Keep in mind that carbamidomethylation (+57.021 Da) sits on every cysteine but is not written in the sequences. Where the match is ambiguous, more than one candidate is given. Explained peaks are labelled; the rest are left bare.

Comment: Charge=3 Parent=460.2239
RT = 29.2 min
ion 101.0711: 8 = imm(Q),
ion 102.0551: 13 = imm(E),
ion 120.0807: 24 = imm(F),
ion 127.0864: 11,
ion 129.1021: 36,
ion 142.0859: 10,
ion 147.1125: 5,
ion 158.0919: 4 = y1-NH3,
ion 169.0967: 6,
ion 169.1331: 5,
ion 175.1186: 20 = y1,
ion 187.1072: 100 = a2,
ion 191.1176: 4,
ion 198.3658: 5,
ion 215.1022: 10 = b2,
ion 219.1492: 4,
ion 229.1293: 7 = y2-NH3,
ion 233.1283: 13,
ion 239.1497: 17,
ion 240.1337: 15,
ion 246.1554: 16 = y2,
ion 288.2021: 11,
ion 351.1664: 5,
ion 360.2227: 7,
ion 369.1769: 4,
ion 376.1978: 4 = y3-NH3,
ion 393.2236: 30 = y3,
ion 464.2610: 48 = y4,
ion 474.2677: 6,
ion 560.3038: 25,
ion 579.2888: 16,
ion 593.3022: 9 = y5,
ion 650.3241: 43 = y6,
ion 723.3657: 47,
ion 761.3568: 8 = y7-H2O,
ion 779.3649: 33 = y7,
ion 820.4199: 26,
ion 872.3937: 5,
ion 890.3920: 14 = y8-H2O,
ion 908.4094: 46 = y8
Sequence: DVQKEEGEAFAR (prob. 99%)
Bonds covered: 9 of 11
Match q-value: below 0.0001
Residues whose order the peaks leave open: D1-V2, Q3-K4
Likely co-fragmented peptide: VPYAEVGGK (2+), giving 147.1125 y1; 360.2227 y4; 560.3038 y6; 723.3657 y7; 820.4199 y8

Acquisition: In terms of species, the sample is from Schistosoma mansoni. Recorded for this sample: material: esophageal fragment of adult worm; time: adult, 45 days after mouse infection. Proteins were subjected to digestion with trypsin. The mass spectrometer was Q Exactive HF.